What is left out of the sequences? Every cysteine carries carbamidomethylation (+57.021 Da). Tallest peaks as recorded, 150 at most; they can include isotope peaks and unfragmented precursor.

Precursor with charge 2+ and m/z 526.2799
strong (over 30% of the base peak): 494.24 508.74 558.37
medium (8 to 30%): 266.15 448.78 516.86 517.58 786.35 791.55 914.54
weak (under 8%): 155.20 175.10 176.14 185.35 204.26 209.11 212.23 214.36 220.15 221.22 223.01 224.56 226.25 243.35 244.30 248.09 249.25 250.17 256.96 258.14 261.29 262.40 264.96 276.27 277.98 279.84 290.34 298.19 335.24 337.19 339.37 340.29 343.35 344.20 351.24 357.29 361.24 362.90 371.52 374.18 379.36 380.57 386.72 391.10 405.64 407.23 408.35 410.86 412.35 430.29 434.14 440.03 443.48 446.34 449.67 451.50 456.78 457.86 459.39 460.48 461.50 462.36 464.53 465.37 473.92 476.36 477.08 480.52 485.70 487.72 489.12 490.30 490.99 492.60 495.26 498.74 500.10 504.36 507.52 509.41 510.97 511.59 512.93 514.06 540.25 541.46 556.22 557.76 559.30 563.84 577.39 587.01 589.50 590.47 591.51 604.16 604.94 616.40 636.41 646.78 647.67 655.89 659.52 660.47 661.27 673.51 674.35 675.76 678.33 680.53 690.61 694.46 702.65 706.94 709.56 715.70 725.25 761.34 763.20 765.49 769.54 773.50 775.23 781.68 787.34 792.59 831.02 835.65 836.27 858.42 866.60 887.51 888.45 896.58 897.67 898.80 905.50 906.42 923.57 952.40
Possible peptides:
1. HQIDPSLNK (99%)
PTMs: none
Elemental formula: C45H74N14O15
Monoisotopic mass: 1050.5458 Da
Matched intensity: 70%
Bond coverage: 6 of 8
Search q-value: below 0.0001
Precursor neutral mass: 1050.545 Da
Residues the ladder does not order: P5-L7
Peak labels:
558.37: y5
494.24: b4
786.35: y7
266.15: b2
914.54: y8
448.78: y8-H2O++
517.58: precursor-H2O++
791.55: b7
673.51: y6
249.25: b2-NH3
540.25: y5-H2O
660.47: b6-H2O
905.50: b8
361.24: b3-H2O
261.29: y2
495.26: b4 isotope
379.36: b3
559.30: y5 isotope
248.09: b2-H2O
773.50: b7-H2O
457.86: y8++
906.42: b8 isotope
476.36: b4-H2O
792.59: b7 isotope
787.34: y7 isotope
674.35: y6 isotope

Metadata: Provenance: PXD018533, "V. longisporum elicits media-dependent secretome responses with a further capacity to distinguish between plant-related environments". Organism of origin: Verticillium longisporum. Conditions of this sample: strain: Vl43; material: culture supernatant (exoproteome); medium: simulated xylem medium; time: 4 days in test medium after 4 days pre-culture. Proteins were subjected to digestion with trypsin. Fragment spectra were generated by CID and measured on LTQ Orbitrap Velos. MS2 resolution: low (0.5 m/z tolerance).